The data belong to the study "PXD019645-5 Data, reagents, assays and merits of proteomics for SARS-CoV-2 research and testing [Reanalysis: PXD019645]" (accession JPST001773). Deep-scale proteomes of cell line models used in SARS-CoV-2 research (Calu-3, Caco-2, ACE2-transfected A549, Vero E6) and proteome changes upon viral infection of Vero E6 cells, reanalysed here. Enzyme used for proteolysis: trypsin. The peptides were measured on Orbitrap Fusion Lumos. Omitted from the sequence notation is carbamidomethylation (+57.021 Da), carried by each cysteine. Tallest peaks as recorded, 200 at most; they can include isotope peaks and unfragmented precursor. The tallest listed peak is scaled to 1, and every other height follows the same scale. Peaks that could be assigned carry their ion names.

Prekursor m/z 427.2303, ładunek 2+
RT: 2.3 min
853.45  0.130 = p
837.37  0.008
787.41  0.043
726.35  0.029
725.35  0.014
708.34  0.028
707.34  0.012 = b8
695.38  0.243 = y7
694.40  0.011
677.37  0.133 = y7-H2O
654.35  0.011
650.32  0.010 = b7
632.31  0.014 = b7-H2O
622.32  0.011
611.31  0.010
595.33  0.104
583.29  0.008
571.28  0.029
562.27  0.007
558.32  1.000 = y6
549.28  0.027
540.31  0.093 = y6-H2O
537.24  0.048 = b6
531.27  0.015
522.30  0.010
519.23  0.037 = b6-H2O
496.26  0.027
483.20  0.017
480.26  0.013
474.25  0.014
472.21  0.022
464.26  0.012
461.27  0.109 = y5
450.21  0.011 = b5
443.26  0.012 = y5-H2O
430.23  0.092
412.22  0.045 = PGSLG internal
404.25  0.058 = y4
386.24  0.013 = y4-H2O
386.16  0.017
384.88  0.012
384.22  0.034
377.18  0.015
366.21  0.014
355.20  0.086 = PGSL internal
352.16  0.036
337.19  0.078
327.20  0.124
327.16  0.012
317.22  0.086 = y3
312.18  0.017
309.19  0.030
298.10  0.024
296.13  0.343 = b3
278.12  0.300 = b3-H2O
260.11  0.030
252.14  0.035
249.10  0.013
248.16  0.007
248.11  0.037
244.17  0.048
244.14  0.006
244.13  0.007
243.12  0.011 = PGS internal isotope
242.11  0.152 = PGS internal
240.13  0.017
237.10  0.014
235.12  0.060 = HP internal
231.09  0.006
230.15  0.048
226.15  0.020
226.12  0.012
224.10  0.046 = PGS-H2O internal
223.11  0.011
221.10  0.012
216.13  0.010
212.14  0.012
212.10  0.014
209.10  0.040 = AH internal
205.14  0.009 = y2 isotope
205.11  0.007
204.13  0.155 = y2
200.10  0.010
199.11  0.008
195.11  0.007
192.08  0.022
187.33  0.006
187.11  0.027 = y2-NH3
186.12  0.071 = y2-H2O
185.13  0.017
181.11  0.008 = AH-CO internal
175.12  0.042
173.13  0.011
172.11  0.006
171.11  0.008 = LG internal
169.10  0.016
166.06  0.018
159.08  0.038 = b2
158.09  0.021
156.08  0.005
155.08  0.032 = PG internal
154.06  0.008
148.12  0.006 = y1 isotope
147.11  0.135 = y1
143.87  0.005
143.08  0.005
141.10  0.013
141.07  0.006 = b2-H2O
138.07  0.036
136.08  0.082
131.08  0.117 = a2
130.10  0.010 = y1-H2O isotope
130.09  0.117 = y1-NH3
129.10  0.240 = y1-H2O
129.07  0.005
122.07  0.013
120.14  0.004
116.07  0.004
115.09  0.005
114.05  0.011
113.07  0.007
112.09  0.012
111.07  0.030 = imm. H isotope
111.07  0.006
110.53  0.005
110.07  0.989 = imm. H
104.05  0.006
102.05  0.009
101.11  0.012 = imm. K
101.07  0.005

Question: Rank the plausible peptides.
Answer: SAHPGSLGK
Confidence: 99%

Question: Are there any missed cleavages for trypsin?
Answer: No missed cleavages.

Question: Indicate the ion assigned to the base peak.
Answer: Ion: y6. m/z: 558.32. Corresponds to the last 6 residues (PGSLGK), charge 1+.